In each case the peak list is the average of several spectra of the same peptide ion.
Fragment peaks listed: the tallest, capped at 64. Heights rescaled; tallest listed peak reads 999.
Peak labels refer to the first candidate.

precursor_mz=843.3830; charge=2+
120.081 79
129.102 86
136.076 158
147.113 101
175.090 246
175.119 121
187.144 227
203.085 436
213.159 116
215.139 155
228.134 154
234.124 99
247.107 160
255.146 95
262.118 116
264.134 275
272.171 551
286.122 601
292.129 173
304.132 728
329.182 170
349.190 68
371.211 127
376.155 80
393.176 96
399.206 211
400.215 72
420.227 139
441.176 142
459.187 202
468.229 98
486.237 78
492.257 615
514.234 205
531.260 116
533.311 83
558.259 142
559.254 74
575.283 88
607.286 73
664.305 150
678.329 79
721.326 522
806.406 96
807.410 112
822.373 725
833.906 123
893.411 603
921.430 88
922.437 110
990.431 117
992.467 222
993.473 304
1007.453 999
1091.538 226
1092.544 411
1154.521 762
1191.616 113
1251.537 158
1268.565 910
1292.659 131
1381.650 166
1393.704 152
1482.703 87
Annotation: 1007.453 = y10, 1154.521 = y11, 304.132 = b3, 822.373 = y8, 492.257 = y4, 893.411 = y9, 286.122 = b3-H2O, 272.171 = y2, 721.326 = y7, 203.085 = b2, 175.090 = a2, 187.144 = int TL-CO, 399.206 = b4-H2O, 514.234 = b5-H2O, 136.076 = Imm-Y, 1251.537 = b13, 215.139 = int TL, 664.305 = y6, 175.119 = y1, 990.431 = y10-NH3, 262.118 = int FN, 234.124 = int FN-CO, 255.146 = y2-NH3, 120.081 = Imm-F, 607.286 = y5, 400.215 = b4-H2O 13C
Peptide matches:
  MATLN(+0.98)FNATGGDGYPR	0.99
Modified residues: deamidation on N5; Formula: C72H108N20O25S; Intensity explained: 59%; Bonds covered: 13 of 15; Protein: Protein UshA (ushA, P07024); Organism: Escherichia coli; Residues whose order the peaks leave open: M1-A2, L4-N5

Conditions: The origin of the sample is Escherichia coli. Precursors were fragmented using HCD.